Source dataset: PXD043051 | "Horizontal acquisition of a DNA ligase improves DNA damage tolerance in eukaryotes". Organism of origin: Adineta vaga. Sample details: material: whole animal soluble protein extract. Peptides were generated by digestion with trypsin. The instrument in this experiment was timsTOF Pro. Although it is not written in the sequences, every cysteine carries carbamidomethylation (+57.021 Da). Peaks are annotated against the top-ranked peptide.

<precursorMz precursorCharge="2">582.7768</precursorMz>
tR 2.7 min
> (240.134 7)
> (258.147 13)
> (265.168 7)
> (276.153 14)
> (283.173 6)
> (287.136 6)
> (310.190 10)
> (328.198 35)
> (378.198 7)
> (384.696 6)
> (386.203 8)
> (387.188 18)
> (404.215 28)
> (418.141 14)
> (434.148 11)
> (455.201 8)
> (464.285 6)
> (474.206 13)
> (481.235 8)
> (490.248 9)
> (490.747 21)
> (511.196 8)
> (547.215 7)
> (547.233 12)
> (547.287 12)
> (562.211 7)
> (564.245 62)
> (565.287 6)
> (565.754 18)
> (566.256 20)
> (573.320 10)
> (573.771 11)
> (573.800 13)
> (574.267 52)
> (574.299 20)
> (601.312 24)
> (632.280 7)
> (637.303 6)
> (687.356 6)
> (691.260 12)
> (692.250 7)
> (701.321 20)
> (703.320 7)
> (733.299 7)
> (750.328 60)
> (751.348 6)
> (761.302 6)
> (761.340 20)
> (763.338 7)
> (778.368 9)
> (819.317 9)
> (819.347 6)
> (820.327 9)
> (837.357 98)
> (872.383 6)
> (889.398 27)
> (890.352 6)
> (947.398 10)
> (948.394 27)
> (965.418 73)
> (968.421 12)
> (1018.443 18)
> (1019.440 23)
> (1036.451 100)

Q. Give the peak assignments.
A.
* 1036.45 = y(8)
* 837.36 = y(6)
* 965.42 = y(7)
* 564.25 = y(4)
* 750.33 = y(5)
* 574.27 = p-NH3 2+
* 328.20 = b(3)
* 404.22 = y(3)
* 889.40 = b(7)
* 948.39 = y(7)-NH3
* 601.31 = b(5)
* 761.34 = b(6)
* 387.19 = y(3)-NH3
* 1018.44 = b(8)
* 276.15 = y(2)
* 418.14 = int CQE
* 474.21 = y(7)-H2O 2+
* 258.15 = y(2)-H2O
* 573.77 = p-H2O 2+
* 434.15 = int SWC
* 947.40 = y(7)-H2O
* 310.19 = b(3)-H2O
* 820.33 = y(6)-NH3
* 386.20 = y(3)-H2O
* 733.30 = y(5)-NH3
* 547.22 = y(4)-NH3
* 562.21 = int QSWC
* 819.35 = y(6)-H2O
* 287.14 = int AQS
* 872.38 = b(7)-NH3

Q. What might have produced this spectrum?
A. {"KAQSWCQEK": "99%"}

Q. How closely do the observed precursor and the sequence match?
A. The computed m/z is 582.7769; the error is therefore -0.3 ppm.

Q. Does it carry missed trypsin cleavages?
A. Cleavage did not occur after K1; the total is 1.

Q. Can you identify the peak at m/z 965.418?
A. Ion: y(7). m/z: 965.418. Corresponds to the last 7 residues (QSWCQEK), charge 1+.